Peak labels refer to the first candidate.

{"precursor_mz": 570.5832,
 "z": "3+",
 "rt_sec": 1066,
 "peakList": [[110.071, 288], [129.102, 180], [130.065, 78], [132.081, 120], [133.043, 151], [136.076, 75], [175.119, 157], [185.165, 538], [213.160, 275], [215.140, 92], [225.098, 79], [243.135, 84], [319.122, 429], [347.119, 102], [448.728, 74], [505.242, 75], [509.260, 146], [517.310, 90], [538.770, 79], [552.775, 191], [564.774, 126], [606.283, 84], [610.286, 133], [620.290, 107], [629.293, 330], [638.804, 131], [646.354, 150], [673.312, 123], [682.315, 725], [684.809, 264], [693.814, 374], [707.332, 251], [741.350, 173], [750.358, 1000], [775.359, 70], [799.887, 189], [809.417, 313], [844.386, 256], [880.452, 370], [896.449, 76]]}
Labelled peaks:
m/z 110.071: Imm-H
m/z 133.043: a1
m/z 136.076: Imm-Y
m/z 175.119: y1
m/z 215.140: int(TI)
m/z 225.098: int(SH)
m/z 319.122: a2
m/z 347.119: b2
m/z 509.260: y8^2
m/z 517.310: y4
m/z 552.775: y9^2
m/z 610.286: y10^2
m/z 638.804: y11^2
m/z 646.354: y5
m/z 673.312: y12-H2O^2
m/z 682.315: y12^2
m/z 775.359: y13^2
m/z 809.417: y6
m/z 880.452: y7
Call: C(cam)WSGN(deam)SHAYETIQR
Match confidence: firm
Close rivals: none close
Formula: C72H104N22O25S | Calculated monoisotopic mass: 1708.7264 Da | Precursor error: +0.8 ppm | Explained intensity: 45% | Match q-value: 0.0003 | Precursor neutral mass: 1708.728 Da | Stretches of unproven order: T11-Q13

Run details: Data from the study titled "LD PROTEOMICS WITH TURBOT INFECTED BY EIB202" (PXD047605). The sample under study is from Scophthalmus maximus. Recorded for this sample: material: liver lipid droplets; time: 48 hours post-injection; treatment: PBS injection (control). The peptides come from proteins digested with trypsin. Mass spectrometer: Q Exactive HF. Fragmentation method: HCD.